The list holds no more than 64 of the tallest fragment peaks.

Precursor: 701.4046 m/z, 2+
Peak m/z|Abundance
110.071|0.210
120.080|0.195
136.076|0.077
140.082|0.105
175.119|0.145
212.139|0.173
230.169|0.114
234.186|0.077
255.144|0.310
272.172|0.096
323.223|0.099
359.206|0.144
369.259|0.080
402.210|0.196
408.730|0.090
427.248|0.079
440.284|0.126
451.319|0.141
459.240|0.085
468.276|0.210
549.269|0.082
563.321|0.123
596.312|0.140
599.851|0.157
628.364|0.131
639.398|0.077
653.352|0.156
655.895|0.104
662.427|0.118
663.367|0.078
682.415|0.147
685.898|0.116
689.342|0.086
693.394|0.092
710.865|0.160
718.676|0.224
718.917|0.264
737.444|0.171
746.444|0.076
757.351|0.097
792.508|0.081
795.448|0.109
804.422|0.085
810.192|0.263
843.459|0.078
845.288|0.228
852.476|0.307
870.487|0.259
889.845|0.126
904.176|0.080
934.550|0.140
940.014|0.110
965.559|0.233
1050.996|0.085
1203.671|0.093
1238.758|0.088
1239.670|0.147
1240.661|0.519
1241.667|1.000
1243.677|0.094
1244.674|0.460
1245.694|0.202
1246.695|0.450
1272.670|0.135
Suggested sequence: (+304.21)-YLTTSLFPR - almost certain, 98%
PTMs: a TMTpro tag on the N-terminus; Error: -3.0 ppm; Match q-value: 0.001; Protein match: Vacuolar fusion protein CCZ1 homolog (CCZ1, P86791); Order not fixed by the main ion series: L2-T3, T4-S5, L6-F7
Ions assigned: 255.144 = y2-NH3 | 852.476 = b5-H2O | 870.487 = b5 | 965.559 = b6-H2O | 468.276 = b1 | 402.210 = y3-NH3 | 120.080 = imm. F | 682.415 = b3 | 175.119 = y1 | 934.550 = y8 | 440.284 = a1 | 272.172 = y2 | 804.422 = y7-NH3 | 136.076 = imm. Y

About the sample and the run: The specimen is from Homo sapiens. The sample: run type: fraction series; material: spinal cord tissue; extract: high-pH reversed-phase peptide fraction; fraction: 28. Protein digestion was performed with trypsin. For these measurements the instrument was Orbitrap Astral and fragmentation was done by HCD.